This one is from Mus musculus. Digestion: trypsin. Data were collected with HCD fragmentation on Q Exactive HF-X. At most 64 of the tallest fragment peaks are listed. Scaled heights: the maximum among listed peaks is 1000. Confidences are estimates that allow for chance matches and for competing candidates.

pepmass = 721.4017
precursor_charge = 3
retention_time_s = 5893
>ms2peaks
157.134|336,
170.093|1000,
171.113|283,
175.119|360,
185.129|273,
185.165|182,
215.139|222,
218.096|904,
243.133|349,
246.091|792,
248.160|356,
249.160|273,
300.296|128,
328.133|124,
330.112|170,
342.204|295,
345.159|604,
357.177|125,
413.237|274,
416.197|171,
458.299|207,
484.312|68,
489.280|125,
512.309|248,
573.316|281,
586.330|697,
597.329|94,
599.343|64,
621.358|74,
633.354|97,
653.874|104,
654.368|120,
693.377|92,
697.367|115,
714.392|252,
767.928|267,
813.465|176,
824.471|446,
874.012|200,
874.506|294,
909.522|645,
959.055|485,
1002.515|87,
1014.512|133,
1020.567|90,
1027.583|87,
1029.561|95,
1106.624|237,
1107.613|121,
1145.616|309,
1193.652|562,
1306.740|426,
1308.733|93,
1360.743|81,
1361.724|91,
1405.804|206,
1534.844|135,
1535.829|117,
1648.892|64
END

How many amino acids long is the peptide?
Peptide length = 19 residues.

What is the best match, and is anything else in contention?
NMVAVLEVISSLERYPITK
Probability correct: 0.99
Alternative assignments: none close

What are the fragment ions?
m/z 218.096: a2+
m/z 246.091: b2+
m/z 909.522: y16++
m/z 345.159: b3+
m/z 1193.652: y10+
m/z 959.055: y17++
m/z 824.471: y14++
m/z 1306.740: y11+
m/z 248.160: y2+
m/z 243.133: internal LE
m/z 342.204: internal VLE
m/z 171.113: internal VA
m/z 413.237: internal AVLE
m/z 767.928: y13++
m/z 1106.624: y9+
m/z 215.139: internal IT
m/z 458.299: y4+
m/z 1405.804: y12+
m/z 874.012: y15++
m/z 416.197: b4+
m/z 1534.844: y13+
m/z 328.133: b3-NH3+
m/z 653.874: y11++
m/z 597.329: y10++
m/z 621.358: y5+